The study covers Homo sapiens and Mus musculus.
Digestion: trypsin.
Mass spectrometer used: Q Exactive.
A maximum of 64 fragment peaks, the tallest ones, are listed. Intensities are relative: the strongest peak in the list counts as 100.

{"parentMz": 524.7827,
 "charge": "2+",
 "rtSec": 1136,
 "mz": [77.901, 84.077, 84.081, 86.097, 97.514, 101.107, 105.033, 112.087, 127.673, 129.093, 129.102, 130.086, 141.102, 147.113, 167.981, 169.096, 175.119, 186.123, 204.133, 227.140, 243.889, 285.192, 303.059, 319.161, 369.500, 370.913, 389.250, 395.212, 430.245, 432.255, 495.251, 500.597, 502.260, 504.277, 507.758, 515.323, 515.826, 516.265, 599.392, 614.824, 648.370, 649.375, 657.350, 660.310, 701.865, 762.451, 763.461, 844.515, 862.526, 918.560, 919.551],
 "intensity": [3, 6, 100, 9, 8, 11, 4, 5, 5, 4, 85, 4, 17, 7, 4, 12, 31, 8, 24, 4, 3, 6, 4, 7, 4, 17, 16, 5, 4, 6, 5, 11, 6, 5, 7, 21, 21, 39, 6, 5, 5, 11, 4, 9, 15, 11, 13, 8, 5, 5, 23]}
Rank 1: KMERDTIR - 95%
PTMs: none; Elemental formula: C42H77N15O14S; Theoretical neutral mass: 1047.5495 Da; Precursor error: +1.3 ppm; Bonds covered: 4 of 7; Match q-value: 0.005; Source protein: Large ribosomal subunit protein mL40 (MRPL40, Q9NQ50); Taxon: Homo sapiens; Observed mass: 1047.551 Da
Fragment assignments: imm(K-NH3) = 84.081; imm(L/I) = 86.097; a1 = 101.107; imm(R-NH3) = 112.087; y1 = 175.119; y3 = 389.250; y6 2+ = 395.212; y4 = 504.277; prec-NH3 2+ = 516.265; b5 = 660.310